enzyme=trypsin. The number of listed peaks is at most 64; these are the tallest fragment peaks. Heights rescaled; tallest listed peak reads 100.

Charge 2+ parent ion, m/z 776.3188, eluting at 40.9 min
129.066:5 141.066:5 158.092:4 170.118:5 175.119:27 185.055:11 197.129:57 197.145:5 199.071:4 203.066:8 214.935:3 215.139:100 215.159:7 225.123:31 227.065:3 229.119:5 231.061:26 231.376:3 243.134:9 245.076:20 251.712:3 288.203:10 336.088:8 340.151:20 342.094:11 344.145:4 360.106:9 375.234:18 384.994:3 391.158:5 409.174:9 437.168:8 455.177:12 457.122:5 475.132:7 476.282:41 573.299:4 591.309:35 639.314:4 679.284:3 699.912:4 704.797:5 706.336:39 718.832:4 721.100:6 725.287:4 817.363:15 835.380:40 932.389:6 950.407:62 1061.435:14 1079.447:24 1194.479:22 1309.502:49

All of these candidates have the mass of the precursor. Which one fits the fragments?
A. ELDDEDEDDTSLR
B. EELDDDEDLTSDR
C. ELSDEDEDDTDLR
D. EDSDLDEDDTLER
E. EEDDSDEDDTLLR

ELDDEDEDDTSLR, labeled A. How many b and y ions match? 12 for A, 5 for B, 4 for C, 2 for D and 2 for E.

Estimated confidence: 0.99
Fragment ions: y1-NH3 at 158.092, y1 at 175.119, int. DD-CO at 203.066, a2 at 215.139, b2-H2O at 225.123, int. DE-H2O at 227.065, int. LD at 229.119, int. DD at 231.061, b2 at 243.134, int. DE at 245.076, y2 at 288.203, b3-H2O at 340.151, int. DDE-H2O at 342.094, int. LDD at 344.145, int. DDE at 360.106, y3 at 375.234, b4-H2O at 455.177, int. DDED at 475.132, y4 at 476.282, y5-H2O at 573.299, y5 at 591.309, y6 at 706.336, y7-H2O at 817.363, y7 at 835.380, y8-H2O at 932.389, y8 at 950.407, y9-H2O at 1061.435, y9 at 1079.447, y10 at 1194.479, y11 at 1309.502